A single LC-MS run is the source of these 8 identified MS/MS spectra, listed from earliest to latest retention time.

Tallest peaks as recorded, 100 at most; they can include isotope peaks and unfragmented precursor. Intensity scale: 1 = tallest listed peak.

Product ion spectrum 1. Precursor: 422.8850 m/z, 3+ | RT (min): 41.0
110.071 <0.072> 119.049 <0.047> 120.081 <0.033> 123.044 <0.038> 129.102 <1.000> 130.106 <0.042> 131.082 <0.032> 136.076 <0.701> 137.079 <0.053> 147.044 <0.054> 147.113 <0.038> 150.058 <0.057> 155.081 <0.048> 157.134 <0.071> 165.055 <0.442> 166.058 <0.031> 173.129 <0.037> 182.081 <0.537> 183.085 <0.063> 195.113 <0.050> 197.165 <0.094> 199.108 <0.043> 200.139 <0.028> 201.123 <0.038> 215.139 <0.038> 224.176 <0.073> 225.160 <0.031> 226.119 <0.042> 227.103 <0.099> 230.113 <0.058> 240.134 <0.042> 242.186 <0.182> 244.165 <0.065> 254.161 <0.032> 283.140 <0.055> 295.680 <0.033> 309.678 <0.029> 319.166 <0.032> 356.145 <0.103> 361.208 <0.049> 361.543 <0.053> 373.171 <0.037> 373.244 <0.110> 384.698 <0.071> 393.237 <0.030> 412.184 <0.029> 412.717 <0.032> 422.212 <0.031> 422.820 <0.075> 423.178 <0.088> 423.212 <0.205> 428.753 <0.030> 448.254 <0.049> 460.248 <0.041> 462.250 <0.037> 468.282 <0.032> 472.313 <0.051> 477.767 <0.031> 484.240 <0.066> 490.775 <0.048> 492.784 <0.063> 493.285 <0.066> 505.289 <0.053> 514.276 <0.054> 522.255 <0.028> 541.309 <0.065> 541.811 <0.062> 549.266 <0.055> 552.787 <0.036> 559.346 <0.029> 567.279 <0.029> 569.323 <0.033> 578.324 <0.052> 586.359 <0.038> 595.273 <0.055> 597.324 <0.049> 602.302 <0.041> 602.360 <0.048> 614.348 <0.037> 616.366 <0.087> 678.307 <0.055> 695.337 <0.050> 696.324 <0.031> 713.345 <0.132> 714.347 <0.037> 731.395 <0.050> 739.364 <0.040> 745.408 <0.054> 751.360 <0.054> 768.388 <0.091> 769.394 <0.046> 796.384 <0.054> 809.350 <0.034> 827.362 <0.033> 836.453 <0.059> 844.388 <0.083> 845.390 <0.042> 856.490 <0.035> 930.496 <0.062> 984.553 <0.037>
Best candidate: KLPEEKTQMY
P(correct): 99%
Formula: C56H91N13O18S
Error: +0.5 ppm
Protein match: Aldehyde oxidase (AOX1, Q06278)
Fragment assignments: 136.076 Imm-Y | 137.079 Imm-Y 13C | 182.081 y1 | 183.085 y1 13C | 224.176 b2-H2O | 225.160 b2-NH3 | 242.186 b2 | 356.145 PEE internal | 468.282 b4 | 477.767 b8²⁺ | 484.240 PEEK internal | 597.324 b5 | 713.345 PEEKTQ internal | 714.347 PEEKTQ internal 13C

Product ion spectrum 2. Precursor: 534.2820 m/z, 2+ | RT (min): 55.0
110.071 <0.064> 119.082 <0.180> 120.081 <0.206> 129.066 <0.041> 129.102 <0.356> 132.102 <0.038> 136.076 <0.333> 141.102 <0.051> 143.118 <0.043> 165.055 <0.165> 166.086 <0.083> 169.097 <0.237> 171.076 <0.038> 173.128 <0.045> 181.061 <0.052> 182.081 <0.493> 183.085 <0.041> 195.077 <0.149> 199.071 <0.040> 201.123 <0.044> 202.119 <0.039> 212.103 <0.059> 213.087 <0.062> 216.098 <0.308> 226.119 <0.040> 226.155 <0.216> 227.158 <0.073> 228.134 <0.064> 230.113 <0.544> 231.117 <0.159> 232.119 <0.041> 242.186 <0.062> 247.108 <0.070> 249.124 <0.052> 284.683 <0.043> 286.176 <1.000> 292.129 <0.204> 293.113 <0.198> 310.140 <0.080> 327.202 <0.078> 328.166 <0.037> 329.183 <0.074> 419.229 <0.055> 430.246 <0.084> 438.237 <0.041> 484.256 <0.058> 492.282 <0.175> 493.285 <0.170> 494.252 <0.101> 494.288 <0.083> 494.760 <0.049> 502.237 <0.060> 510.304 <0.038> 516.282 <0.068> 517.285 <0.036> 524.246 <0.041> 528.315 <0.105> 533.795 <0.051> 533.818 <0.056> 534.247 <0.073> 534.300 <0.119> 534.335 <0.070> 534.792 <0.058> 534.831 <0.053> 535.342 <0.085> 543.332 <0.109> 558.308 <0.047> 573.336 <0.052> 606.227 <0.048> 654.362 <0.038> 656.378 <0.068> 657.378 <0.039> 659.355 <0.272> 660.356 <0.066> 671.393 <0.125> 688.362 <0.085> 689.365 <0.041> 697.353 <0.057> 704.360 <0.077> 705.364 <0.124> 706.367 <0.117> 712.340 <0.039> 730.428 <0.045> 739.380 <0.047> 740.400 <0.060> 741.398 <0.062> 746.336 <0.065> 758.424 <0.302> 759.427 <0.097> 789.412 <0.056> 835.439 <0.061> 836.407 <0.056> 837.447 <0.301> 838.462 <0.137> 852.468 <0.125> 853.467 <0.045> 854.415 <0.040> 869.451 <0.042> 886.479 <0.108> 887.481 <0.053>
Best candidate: SQLKAMVQY
P(correct): 99%
Formula: C47H78N12O14S
Error: +1.2 ppm
Protein match: Bridge-like lipid transfer protein family member 3B (BLTP3B, A0JNW5)
Fragment assignments: 136.076 Imm-Y | 182.081 y1 | 183.085 y1 13C | 199.071 b2-NH3 | 216.098 b2 | 292.129 y2-H2O | 293.113 y2-NH3 | 310.140 y2 | 329.183 b3 | 430.246 KAMV internal | 510.304 b5-H2O | 528.315 b5 | 659.355 b6 | 660.356 b6 13C | 730.428 a7 | 739.380 y6 | 741.398 b7-NH3 | 758.424 b7 | 759.427 b7 13C | 835.439 y7-NH3 | 852.468 y7 | 853.467 y7 13C | 869.451 b8-NH3 | 886.479 b8 | 887.481 b8 13C

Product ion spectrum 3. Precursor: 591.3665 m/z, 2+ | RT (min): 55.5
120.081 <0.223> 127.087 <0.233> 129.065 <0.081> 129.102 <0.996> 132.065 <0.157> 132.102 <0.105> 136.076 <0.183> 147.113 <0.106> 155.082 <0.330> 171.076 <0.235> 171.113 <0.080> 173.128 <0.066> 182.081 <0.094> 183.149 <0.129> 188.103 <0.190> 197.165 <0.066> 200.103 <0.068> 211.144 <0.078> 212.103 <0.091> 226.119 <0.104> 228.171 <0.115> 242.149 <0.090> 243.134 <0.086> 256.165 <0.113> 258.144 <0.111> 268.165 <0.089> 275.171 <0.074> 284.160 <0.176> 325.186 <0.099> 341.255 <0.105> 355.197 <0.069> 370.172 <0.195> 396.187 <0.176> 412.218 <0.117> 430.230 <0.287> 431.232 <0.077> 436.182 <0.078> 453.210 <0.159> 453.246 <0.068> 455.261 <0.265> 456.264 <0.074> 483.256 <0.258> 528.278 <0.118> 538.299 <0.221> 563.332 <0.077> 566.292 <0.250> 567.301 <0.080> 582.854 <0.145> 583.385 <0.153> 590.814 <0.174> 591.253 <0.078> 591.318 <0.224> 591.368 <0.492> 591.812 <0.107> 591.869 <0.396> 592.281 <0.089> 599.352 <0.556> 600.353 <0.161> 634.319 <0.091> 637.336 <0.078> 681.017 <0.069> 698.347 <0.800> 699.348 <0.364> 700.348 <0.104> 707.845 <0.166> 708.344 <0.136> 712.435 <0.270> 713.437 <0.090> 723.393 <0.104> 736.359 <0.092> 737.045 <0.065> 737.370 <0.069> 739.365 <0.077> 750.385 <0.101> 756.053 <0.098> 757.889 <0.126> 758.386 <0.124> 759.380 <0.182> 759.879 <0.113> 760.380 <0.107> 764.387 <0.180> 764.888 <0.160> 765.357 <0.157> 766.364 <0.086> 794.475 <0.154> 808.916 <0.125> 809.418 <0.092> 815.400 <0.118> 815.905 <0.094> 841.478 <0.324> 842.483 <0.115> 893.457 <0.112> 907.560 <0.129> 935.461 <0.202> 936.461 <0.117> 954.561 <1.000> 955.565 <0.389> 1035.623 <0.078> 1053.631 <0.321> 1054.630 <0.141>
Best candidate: KVIELPNIQK
P(correct): 99%
Formula: C54H96N14O15
Error: +0.4 ppm
Protein match: Ubiquitin carboxyl-terminal hydrolase 11 (USP11, P51784)
Fragment assignments: 129.102 y1-H2O | 147.113 y1 | 211.144 b2-NH3 | 228.171 b2 | 258.144 y2-NH3 | 275.171 y2 | 325.186 LPN internal | 341.255 b3 | 453.246 PNIQ internal | 582.854 prec-NH3²⁺ | 583.385 b5 | 591.368 prec²⁺ | 591.869 prec²⁺ 13C | 599.352 y5 | 600.353 y5 13C | 712.435 y6 | 713.437 y6 13C | 794.475 b7 | 841.478 y7 | 842.483 y7 13C | 907.560 b8 | 954.561 y8 | 955.565 y8 13C | 1035.623 b9 | 1053.631 y9 | 1054.630 y9 13C

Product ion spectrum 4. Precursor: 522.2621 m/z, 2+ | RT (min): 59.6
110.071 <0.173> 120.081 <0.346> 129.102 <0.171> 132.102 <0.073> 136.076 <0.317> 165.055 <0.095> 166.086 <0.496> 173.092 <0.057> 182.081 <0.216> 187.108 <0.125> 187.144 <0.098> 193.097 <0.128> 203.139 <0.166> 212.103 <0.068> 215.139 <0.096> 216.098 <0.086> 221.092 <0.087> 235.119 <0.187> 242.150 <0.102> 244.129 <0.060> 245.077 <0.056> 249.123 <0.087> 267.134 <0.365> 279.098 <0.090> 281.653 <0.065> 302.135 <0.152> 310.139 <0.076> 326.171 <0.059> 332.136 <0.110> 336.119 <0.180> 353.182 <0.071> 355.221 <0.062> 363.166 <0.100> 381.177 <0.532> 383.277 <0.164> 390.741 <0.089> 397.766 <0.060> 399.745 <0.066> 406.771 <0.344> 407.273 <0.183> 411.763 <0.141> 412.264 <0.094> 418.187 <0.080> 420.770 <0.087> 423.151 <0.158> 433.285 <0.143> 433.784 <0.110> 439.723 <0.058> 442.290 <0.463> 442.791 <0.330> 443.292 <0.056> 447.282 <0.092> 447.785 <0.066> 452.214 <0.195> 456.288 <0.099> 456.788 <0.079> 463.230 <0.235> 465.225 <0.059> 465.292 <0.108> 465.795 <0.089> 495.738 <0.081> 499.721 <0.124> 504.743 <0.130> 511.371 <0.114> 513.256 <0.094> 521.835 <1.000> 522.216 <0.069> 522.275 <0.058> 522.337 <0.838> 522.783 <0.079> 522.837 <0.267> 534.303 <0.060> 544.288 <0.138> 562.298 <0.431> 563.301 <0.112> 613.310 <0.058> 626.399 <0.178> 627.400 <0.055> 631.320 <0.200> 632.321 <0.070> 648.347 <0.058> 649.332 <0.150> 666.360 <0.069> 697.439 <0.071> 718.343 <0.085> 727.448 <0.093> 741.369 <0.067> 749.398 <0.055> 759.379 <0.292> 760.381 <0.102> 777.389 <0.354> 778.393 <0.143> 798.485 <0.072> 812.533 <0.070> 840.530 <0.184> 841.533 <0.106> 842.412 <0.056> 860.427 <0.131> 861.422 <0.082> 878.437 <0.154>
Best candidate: HPDLVSQTF
P(correct): 99%
Formula: C47H70N12O15
Error: +1.2 ppm
Protein match: Ras-interacting protein 1 (RASIP1, Q5U651)
Fragment assignments: 110.071 Imm-H | 120.081 Imm-F | 166.086 y1 | 235.119 b2 | 249.123 y2-H2O | 267.134 y2 | 281.653 b5²⁺ | 326.171 PDL internal | 332.136 b3-H2O | 439.723 b8²⁺ | 463.230 b4 | 513.256 prec-H2O²⁺ | 534.303 a5 | 544.288 b5-H2O | 562.298 b5 | 563.301 b5 13C | 631.320 b6-H2O | 632.321 b6-H2O 13C | 649.332 b6 | 749.398 a7 | 759.379 b7-H2O | 760.381 b7-H2O 13C | 777.389 b7 | 778.393 b7 13C | 860.427 b8-H2O | 878.437 b8

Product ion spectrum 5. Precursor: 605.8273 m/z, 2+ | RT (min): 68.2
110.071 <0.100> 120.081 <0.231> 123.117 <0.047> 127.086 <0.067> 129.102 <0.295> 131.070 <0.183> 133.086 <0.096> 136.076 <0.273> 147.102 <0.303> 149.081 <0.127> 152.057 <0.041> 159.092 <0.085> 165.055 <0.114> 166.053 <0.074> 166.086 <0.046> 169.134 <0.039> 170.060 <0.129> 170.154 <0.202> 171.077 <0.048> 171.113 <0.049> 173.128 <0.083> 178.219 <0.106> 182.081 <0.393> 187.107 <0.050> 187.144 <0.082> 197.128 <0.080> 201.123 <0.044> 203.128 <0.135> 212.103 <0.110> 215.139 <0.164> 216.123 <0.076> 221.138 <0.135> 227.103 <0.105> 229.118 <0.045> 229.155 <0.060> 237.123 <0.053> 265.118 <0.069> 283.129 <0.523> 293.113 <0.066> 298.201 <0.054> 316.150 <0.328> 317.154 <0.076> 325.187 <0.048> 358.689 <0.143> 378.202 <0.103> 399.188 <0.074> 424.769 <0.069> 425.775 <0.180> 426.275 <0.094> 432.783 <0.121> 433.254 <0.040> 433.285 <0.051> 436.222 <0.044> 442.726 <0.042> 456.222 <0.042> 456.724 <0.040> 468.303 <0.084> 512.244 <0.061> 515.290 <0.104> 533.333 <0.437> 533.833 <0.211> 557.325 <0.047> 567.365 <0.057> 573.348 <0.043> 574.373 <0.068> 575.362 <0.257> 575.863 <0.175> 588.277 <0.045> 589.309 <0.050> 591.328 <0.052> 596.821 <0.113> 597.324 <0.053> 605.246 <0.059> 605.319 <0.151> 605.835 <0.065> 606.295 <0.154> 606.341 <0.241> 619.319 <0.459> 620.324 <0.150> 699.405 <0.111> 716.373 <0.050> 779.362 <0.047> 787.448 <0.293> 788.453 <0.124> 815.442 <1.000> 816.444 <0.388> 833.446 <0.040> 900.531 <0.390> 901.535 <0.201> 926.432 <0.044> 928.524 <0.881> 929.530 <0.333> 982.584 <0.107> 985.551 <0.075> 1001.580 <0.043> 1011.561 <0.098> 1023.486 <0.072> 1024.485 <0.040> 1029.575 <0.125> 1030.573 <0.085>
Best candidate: RLYGEPVLTY
P(correct): 99%
Formula: C57H87N13O16
Error: +0.6 ppm
Protein match: WD repeat-containing protein 81 (WDR81, Q562E7)
Fragment assignments: 136.076 Imm-Y | 182.081 y1 | 265.118 y2-H2O | 283.129 y2 | 358.689 b6²⁺ | 378.202 y3-H2O | 433.254 b3 | 515.290 b9²⁺ | 591.328 a5 | 596.821 prec-H2O²⁺ | 597.324 prec-H2O²⁺ 13C | 619.319 b5 | 620.324 b5 13C | 716.373 b6 | 787.448 a7 | 788.453 a7 13C | 815.442 b7 | 816.444 b7 13C | 900.531 a8 | 901.535 a8 13C | 928.524 b8 | 929.530 b8 13C | 1001.580 a9 | 1011.561 b9-H2O | 1029.575 b9 | 1030.573 b9 13C

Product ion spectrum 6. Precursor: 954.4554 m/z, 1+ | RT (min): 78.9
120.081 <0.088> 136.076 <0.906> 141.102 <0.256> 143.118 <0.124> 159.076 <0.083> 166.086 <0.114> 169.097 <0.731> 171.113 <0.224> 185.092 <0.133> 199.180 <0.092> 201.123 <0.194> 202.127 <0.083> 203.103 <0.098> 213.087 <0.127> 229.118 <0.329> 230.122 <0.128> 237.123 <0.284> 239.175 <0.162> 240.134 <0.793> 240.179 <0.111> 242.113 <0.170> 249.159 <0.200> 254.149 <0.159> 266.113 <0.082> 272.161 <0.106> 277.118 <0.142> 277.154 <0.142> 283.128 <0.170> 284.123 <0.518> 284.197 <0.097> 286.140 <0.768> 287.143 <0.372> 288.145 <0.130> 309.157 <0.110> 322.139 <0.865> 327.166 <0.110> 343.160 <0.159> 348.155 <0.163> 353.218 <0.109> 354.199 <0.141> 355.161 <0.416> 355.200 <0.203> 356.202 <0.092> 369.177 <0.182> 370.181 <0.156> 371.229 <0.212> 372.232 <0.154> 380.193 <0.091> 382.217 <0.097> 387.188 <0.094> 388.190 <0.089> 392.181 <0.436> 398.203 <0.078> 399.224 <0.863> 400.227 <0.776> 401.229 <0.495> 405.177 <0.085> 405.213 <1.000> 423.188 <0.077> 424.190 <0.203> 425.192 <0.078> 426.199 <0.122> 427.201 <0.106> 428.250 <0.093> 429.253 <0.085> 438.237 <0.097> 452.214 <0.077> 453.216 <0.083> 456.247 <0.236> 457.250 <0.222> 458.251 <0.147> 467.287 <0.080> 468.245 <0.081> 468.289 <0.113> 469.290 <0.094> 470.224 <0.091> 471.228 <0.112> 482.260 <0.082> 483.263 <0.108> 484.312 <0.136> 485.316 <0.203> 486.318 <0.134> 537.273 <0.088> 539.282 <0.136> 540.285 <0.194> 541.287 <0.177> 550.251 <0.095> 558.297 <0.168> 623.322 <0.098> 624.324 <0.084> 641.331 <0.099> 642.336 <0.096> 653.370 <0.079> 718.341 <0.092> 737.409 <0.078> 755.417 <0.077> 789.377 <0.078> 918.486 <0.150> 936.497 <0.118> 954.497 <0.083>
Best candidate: SAYIDPAAF
P(correct): 99%
Formula: C45H63N9O14
Error: -1.4 ppm
Protein match: CCAAT/enhancer-binding protein alpha (CEBPA, P49715)
Fragment assignments: 120.081 Imm-F | 136.076 Imm-Y | 159.076 b2 | 166.086 y1 | 237.123 y2 | 240.134 PAA internal | 284.123 DPA internal | 322.139 b3 | 355.161 DPAA internal | 392.181 YID internal | 405.213 y4 | 550.251 b5 | 718.341 b7 | 789.377 b8

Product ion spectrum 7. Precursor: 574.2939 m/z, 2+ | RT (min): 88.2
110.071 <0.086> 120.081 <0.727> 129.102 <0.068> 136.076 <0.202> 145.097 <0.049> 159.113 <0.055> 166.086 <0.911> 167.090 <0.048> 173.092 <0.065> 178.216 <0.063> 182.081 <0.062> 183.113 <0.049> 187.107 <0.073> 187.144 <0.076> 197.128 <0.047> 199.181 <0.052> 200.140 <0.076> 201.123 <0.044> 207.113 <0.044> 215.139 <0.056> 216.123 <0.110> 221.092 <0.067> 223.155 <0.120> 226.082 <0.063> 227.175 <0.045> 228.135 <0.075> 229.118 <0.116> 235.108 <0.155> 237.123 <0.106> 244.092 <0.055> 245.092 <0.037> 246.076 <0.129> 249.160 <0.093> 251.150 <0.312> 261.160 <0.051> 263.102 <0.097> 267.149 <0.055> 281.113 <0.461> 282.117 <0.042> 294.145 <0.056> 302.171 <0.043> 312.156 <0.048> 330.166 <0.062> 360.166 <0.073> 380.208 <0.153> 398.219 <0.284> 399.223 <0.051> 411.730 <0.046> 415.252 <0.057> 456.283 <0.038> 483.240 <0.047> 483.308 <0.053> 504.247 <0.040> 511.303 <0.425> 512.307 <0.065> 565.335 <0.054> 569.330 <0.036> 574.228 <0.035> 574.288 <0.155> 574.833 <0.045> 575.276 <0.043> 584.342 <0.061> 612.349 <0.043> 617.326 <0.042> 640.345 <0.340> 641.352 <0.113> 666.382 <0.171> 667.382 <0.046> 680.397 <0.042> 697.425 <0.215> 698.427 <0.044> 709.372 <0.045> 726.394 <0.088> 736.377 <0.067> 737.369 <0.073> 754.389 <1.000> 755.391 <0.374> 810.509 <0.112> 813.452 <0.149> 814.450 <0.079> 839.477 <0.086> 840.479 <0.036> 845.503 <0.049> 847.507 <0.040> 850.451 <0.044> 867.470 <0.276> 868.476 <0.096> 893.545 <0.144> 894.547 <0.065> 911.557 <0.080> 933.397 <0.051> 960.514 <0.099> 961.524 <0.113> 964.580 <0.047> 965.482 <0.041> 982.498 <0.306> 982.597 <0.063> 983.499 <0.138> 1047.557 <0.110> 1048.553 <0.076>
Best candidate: HLFIENIDF
P(correct): 99%
Formula: C55H78N12O15
Error: +2.0 ppm
Protein match: Apolipoprotein B-100 (APOB, P04114)
Fragment assignments: 110.071 Imm-H | 120.081 Imm-F | 166.086 y1 | 167.090 y1 13C | 200.140 NI-CO internal | 201.123 ID-CO internal | 223.155 a2 | 226.082 EN-H2O internal | 228.135 NI internal | 229.118 ID internal | 244.092 EN internal | 251.150 b2 | 261.160 LF internal | 263.102 y2-H2O | 281.113 y2 | 282.117 y2 13C | 380.208 b3-H2O | 398.219 b3 | 399.223 b3 13C | 483.240 b8-NH3²⁺ | 483.308 a4 | 504.247 FIEN internal | 511.303 b4 | 512.307 b4 13C | 574.288 prec²⁺ | 612.349 a5 | 640.345 b5 | 641.352 b5 13C | 726.394 a6 | 736.377 b6-H2O | 737.369 b6-NH3 | 754.389 b6 | 755.391 b6 13C | 839.477 a7 | 840.479 a7 13C | 850.451 b7-NH3 | 867.470 b7 | 868.476 b7 13C | 982.498 b8 | 983.499 b8 13C

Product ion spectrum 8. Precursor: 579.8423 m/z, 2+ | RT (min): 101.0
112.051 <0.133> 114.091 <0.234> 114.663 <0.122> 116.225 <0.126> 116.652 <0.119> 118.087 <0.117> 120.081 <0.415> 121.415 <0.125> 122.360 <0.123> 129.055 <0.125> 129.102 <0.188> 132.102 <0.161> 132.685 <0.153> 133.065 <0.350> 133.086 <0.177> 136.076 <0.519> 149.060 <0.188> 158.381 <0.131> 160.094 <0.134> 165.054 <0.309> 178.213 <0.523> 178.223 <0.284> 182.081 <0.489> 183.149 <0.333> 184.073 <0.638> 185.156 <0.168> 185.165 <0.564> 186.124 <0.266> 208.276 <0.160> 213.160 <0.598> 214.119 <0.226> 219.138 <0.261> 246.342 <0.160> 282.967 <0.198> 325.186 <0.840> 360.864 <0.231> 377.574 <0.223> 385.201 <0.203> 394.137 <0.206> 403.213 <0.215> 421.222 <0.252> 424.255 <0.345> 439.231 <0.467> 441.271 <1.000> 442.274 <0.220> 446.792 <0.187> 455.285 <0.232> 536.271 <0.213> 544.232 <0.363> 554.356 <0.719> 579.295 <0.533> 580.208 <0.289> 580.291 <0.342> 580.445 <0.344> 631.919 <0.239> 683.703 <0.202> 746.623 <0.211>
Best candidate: IVIDIPINVY
P(correct): 90%
Formula: C56H91N11O15
Error: +0.4 ppm
Protein match: Endothelin receptor type B (EDNRB, P24530)
Fragment assignments: 136.076 Imm-Y | 182.081 y1 | 185.165 a2 | 213.160 b2 | 325.186 PIN internal | 424.255 PINV internal | 441.271 b4 | 442.274 b4 13C | 554.356 b5

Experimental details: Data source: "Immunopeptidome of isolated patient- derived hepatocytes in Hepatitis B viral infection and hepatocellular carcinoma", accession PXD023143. Origin (species): Homo sapiens. Sample details: extract: HLA-I bound peptides (immunoprecipitation). Enzyme field: none; sample not digested. Fragmentation: HCD; instrument: Orbitrap Fusion Lumos.